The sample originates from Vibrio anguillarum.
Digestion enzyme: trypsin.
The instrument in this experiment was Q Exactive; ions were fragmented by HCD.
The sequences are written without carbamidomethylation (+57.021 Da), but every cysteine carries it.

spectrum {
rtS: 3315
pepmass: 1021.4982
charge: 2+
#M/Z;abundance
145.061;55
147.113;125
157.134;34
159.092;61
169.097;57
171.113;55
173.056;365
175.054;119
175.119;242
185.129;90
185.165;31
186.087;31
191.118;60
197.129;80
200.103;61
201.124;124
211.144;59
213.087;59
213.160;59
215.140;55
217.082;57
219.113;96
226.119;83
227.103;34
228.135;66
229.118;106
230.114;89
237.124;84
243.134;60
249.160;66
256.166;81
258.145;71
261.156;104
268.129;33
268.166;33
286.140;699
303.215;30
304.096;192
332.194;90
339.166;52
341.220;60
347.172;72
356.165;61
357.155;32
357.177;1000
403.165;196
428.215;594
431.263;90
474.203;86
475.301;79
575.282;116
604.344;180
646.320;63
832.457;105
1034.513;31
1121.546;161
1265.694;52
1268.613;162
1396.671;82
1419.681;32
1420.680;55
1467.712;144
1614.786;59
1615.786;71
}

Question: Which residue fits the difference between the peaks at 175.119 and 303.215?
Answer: Observed difference: 128.096. Matching residue: lysine (K). Residue mass: 128.095.

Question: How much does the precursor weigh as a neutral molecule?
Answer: 2040.982 Da, the result of (m/z minus 1.00728) times 2.

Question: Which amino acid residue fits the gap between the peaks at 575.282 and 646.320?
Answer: Gap 71.038: alanine (A), residue mass 71.037.

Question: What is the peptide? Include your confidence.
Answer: (carb)-ELAAFAQFSSDLDEATKR
Reliability: 0.90

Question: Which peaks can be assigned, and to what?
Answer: 357.18 b3, 286.14 b2, 428.22 b4, 173.06 b1, 175.12 y1, 604.34 y5, 1268.61 y11, 1121.55 y10, 1467.71 y13, 201.12 internal DL-CO, 575.28 b5, 229.12 internal DL, 832.46 y7, 219.11 internal AF, 185.13 internal LA, 1396.67 y12, 256.17 internal LAA, 475.30 y4, 347.17 internal FAQ, 1615.79 y14 iso1, 258.15 a2, 646.32 b6, 200.10 internal AQ, 191.12 internal AF-CO, 1614.79 y14, 145.06 a1, 339.17 b3-H2O, 157.13 internal LA-CO, 268.13 b2-H2O, 1034.51 y9, 303.22 y2

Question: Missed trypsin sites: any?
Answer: Missed sites: 1, after K17.

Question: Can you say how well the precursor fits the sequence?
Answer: The calculated m/z is 1021.4949, so the error is +3.2 ppm.

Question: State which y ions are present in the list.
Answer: y1, y2, y4, y5, y7, y9, y10, y11, y12, y13 and y14.